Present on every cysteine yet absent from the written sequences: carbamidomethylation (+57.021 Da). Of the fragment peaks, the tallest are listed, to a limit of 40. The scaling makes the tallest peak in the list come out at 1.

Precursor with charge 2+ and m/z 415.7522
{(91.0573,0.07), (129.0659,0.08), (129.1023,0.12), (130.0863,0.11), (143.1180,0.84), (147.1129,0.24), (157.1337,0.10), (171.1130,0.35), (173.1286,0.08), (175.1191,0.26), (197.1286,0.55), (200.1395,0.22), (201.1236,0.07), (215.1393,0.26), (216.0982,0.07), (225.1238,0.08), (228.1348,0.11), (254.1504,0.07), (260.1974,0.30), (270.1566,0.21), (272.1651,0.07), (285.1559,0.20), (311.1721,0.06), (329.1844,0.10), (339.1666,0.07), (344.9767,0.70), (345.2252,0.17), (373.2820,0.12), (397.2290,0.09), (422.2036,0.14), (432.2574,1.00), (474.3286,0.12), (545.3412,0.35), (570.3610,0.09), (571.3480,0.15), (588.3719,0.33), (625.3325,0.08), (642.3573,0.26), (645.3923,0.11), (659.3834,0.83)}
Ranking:
* EINTILK (high)
Modified residues: none | Molecular formula: C37H67N9O12 | Monoisotopic mass: 829.4909 Da | Matched intensity: 23% | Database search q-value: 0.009 | Order not fixed by the main ion series: E1-I2
Fragment annotation:
* 588.37 = y5
* 260.20 = y2
* 215.14 = a2
* 147.11 = y1
* 571.35 = y5-NH3
* 129.10 = y1-H2O
* 474.33 = y4
* 373.28 = y3
* 130.09 = y1-NH3
* 329.18 = a3
* 570.36 = y5-H2O
* 225.12 = b2-H2O
* 339.17 = b3-H2O

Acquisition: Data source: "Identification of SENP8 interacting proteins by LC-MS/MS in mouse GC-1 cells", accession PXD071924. The sample analysed here came from Mus musculus. The sample was digested using trypsin. The instrument in this experiment was Orbitrap Fusion Lumos. Multiply charged fragments may be listed at their singly charged m/z, since the data were charge-deconvoluted.